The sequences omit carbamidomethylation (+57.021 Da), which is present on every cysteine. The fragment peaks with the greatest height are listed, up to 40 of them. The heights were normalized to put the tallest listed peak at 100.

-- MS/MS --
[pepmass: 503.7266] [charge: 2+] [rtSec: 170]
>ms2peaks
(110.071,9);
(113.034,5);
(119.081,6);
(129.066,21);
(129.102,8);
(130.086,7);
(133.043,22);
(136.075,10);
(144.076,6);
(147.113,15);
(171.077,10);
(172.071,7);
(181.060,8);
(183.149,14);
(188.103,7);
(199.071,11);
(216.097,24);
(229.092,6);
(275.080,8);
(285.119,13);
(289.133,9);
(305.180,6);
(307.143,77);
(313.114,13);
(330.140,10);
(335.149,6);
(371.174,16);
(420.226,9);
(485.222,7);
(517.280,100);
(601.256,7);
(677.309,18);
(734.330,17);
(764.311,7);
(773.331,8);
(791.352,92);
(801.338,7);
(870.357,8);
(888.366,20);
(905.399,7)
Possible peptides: {"TNGGCPICK": "99%"}
Modifications: only the fixed ones; Calculated mass: 1005.4372 Da; Intensity explained: 77%; Observed mass: 1005.439 Da; Order not fixed by the main ion series: none
Annotation: y1-H2O 129.102, y1-NH3 130.086, immonium C(cam) 133.043, internal NG-CO 144.076, y1 147.113, internal NG 172.071, a2 188.103, b2-NH3 199.071, b2 216.097, internal NGG 229.092, internal GGC 275.080, y2-H2O 289.133, y2 307.143, b4-NH3 313.114, b4 330.140, internal CPI 371.174, y3 420.226, y4 517.280, y5 677.309, y6 734.330, y7 791.352, y8-NH3 888.366, y8 905.399

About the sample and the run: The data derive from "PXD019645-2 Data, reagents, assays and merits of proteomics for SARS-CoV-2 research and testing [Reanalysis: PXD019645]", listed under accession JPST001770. Digestion was done with trypsin. Acquisition instrument: Orbitrap Fusion Lumos.